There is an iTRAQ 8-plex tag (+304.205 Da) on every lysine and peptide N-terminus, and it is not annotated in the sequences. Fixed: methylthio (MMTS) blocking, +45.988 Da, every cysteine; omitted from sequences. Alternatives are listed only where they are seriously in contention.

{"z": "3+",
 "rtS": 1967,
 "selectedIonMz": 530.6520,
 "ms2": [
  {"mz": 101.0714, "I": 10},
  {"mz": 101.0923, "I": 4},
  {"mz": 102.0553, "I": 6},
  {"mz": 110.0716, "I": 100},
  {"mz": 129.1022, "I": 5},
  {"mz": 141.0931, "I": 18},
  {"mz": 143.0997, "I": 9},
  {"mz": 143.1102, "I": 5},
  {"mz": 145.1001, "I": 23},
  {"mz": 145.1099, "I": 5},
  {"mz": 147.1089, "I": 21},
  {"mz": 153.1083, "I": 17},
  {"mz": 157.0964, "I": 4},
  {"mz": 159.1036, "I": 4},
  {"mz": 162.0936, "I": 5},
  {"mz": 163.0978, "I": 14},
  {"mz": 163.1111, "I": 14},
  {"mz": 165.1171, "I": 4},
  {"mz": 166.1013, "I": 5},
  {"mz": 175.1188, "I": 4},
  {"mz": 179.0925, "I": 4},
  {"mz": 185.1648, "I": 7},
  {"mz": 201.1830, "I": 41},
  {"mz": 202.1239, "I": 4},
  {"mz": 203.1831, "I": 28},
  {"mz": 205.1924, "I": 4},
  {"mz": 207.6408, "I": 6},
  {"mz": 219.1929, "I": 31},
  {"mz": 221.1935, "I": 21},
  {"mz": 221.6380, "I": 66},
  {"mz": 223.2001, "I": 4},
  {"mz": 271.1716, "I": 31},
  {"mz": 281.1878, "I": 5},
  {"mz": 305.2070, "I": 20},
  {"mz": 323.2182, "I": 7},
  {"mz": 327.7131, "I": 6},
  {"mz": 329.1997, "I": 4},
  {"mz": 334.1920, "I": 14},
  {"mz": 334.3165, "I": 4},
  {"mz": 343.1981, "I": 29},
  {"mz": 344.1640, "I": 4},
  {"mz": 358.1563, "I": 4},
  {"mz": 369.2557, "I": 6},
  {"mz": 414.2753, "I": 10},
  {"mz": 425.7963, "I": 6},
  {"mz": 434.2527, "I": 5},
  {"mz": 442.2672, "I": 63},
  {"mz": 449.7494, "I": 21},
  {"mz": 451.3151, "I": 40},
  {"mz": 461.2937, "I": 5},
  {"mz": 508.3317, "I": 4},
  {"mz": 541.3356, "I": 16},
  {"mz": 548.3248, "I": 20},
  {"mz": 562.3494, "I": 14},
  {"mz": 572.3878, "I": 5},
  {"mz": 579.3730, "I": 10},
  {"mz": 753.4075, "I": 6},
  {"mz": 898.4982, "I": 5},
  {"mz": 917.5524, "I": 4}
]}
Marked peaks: 451.3151 -> y1; 579.3730 -> y2; 442.2672 -> b1; 221.6380 -> b1++; 541.3356 -> b2; 271.1716 -> b2++; 327.7131 -> b3++; 449.7494 -> b5++; 562.3494 -> y2-NH3; 414.2753 -> a1; 358.1563 -> internal LED; 101.0714 -> imm(Q); 102.0553 -> imm(E); 110.0716 -> imm(H)
Call: HVLEDIQK (prob. 98%)
Chemical formula: C57[13C]14H120N18[15N]2O20
Calculated mass: 1588.9398 Da
Precursor error: -3.5 ppm
Matched intensity: 46%
Source protein: Ubiquitin-conjugating enzyme E2 variant 1 (UBE2V1, A0A0V0XQT5)
Order not shown by the fragments: E4-D5

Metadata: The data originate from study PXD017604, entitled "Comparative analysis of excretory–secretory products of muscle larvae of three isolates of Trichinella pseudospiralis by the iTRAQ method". Sample species: Trichinella pseudospiralis. ES proteins digested enzymatically, labelled with iTRAQ (113/117 USA, 114/118 AUS, 115/119 RUS), pooled and fractionated; LC-MS/MS on Q Exactive. The proteins had been digested by trypsin. Instrument used: Q Exactive.